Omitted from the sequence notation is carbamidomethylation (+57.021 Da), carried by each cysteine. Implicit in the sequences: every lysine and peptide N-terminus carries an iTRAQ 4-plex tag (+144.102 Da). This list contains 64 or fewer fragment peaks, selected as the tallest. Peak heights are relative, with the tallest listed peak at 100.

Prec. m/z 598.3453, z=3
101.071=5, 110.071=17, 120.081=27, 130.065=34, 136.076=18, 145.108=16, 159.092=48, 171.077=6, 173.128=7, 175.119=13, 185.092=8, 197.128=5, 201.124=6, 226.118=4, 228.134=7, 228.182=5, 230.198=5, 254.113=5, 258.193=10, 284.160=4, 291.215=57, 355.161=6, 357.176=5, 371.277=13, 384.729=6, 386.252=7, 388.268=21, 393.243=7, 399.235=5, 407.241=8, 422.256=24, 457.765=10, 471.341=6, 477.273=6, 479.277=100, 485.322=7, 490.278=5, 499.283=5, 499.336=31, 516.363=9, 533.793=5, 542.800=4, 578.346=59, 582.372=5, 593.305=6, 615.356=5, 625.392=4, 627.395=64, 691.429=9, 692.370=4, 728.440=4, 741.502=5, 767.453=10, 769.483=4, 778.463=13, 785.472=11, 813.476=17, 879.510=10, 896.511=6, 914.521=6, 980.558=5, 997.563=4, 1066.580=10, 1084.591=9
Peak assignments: y3+ (479.28); b4+ (627.40); y4+ (578.35); y1+ (291.22); imm W (159.09); b3+ (499.34); y2+ (422.26); b5+ (813.48); cleaved tag (145.11); y6+ (778.46); b2+ (371.28); y7+ (879.51); b1+ (258.19); b8-H2O+ (1084.59); y5+ (691.43); internal SL-CO (173.13); b6+ (914.52); internal SL (201.12); a3+ (471.34); b6-H2O+ (896.51); a1+ (230.20); imm Q (101.07); y8+ (980.56); b7-H2O+ (997.56)
Best match: ILQQWTTSLVGMK (99%)
Modifications: only the fixed ones
Formula: C76[13C]6H137N19[15N]2O21S
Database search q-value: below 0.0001
From protein: Coiled-coil domain-containing protein 40 (Ccdc40, Q8BI79)
Organism: Mus musculus

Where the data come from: The material is from Mus musculus. Recorded for this sample: material: sperm; itraq mix: Cmtm4 knockout and wild type. Protein digestion was performed with trypsin. The experiment used Q Exactive as its mass spectrometer.